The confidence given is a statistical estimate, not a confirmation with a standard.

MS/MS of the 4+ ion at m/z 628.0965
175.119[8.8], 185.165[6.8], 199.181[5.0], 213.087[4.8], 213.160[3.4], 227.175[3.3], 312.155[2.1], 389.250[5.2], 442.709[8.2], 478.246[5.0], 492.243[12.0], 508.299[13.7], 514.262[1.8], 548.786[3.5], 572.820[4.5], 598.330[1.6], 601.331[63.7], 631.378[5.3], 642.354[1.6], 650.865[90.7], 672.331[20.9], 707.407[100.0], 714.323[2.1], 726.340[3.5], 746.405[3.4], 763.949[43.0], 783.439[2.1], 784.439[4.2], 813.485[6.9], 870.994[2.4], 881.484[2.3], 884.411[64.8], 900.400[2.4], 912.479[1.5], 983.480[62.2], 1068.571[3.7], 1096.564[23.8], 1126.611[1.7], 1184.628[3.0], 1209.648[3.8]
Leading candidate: SALREDPDVILVGELRDLETIR
Certainty: high, 99%
Runners-up: none in contention
Formula: C108H185N31O37
Monoisotopic mass: 2508.3548 Da
Error: +0.8 ppm
Explained intensity: 96%
Bond coverage: 14 of 21
From protein: Type IV pilus twitching motility protein PilT (pilT, Q0K742)
Position in protein: 191-212
Organism: Cupriavidus necator
Observed mass: 2508.357 Da
Residues the ladder does not order: S1-A2, L3-D6, L15-R16, L18-E19, T20-I21
Fragment annotation: y1 +R (175.119) | y3 +TI (389.250) | y5 +LE (631.378) | y6 +D (746.405) | y8²⁺ +LR (508.299) | y9²⁺ +E (572.820) | y10²⁺ +G (601.331) | y11²⁺ +V (650.865) | y12²⁺ +L (707.407) | y13²⁺ +I (763.949) | y14²⁺ +V (813.485) | y15²⁺ +D (870.994) | y20³⁺ (784.439) | b6 (672.331) | b8 +PD (884.411) | b8²⁺ (442.709) | b9 +V (983.480) | b9²⁺ (492.243) | b10 +I (1096.564) | b10²⁺ (548.786) | b11 +L (1209.648) | y10-NH3 (1184.628) | y11-NH3²⁺ (642.354) | a10 (1068.571) | internal VI-CO (185.165) | internal IL-CO (199.181) | internal DP (213.087) | internal VI (213.160) | internal IL (227.175) | internal PDV (312.155) | internal LRED (514.262)

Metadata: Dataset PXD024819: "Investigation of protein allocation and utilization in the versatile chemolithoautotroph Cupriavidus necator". Sample origin: Cupriavidus necator H16. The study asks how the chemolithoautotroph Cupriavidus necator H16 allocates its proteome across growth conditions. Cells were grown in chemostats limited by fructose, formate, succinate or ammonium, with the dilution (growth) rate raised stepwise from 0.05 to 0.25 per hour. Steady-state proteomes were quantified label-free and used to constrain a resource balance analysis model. Sample details: strain: H16 (DSM 428); genome: GCA_000009285.2; material: whole cells; setting: chemostat steady state; medium: minimal medium, ammonium limitation (fructose carbon source); dilution rate: 0.25 per hour. The peptides come from proteins digested with trypsin. Recorded with HCD fragmentation (instrument: Q Exactive HF).